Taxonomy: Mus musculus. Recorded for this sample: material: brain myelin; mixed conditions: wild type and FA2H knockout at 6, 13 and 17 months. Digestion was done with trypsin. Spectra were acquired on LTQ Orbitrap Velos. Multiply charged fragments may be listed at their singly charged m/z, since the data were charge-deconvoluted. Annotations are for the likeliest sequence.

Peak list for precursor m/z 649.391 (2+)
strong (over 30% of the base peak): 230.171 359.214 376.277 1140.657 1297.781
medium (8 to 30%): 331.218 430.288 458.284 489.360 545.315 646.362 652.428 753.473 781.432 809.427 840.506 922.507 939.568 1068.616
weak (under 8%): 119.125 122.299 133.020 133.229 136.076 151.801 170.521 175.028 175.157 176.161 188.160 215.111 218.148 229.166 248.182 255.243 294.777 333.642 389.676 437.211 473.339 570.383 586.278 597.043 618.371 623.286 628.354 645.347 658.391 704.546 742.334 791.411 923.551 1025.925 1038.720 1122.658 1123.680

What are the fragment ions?
376.277 = y1+; 489.360 = y2+; 652.428 = y3+; 753.473 = y4+; 840.506 = y5+; 939.568 = y6+; 359.214 = b1+; 458.284 = b2+; 545.315 = b3+; 646.362 = b4+; 809.427 = b5+; 922.507 = b6+; 628.354 = b4-H2O+; 791.411 = b5-H2O+; 331.218 = a1+; 430.288 = a2+; 618.371 = a4+; 781.432 = a5+; 1297.781 = precursor+; 136.076 = imm(Y); 230.171 = intact tag

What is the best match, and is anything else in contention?
[TMT6plex]-EVSTYIK[TMT6plex] (prob. 0.99)

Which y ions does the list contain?
y1, y2, y3, y4, y5 and y6.

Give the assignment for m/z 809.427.
Ion: b5+. m/z: 809.427. Corresponds to the first 5 residues (EVSTY), charge 1+.